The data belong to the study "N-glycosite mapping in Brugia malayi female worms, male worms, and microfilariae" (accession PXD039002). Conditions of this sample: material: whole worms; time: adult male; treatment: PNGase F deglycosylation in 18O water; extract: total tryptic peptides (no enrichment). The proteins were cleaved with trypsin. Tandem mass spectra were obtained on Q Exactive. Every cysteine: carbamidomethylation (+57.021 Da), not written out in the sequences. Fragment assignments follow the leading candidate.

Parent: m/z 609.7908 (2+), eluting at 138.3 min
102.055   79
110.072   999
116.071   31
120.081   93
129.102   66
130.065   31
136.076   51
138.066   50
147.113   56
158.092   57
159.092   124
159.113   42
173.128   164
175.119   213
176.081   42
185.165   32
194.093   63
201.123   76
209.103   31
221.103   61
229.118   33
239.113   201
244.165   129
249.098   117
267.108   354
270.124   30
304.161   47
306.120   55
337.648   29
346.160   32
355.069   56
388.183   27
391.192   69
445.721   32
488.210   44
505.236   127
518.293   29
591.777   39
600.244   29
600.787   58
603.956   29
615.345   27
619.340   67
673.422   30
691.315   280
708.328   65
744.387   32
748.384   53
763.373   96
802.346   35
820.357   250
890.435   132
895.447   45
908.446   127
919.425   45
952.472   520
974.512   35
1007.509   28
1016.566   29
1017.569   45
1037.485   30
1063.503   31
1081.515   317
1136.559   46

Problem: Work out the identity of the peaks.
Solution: 175.119 [y1 +R], 304.161 [y2 +E], 518.293 [y4 +LT], 619.340 [y5 +T], 748.384 [y6 +E], 895.447 [y7 +F], 952.472 [y8 +G], 1081.515 [y9 +E], 267.108 [b2 +HE], 600.244 [b5 +GFE], 158.092 [y1-NH3], 388.183 [y3-NH3], 1063.503 [y9-H2O], 249.098 [b2-H2O], 306.120 [b3-H2O], 239.113 [a2], 600.787 [prec-H2O++], 102.055 [imm(E)], 110.072 [imm(H)], 120.081 [imm(F)]

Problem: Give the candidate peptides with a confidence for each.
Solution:
1) HEGFETLTER - 0.99
Apparently also in the isolation window: VLAHDGDLSVEWNSER (3+), giving 391.192 [y3], 505.236 [y4], 691.315 [y5], 708.328 [b7], 820.357 [y6], 908.446 [b9], 919.425 [y7], 1007.509 [b10], 1136.559 [b11]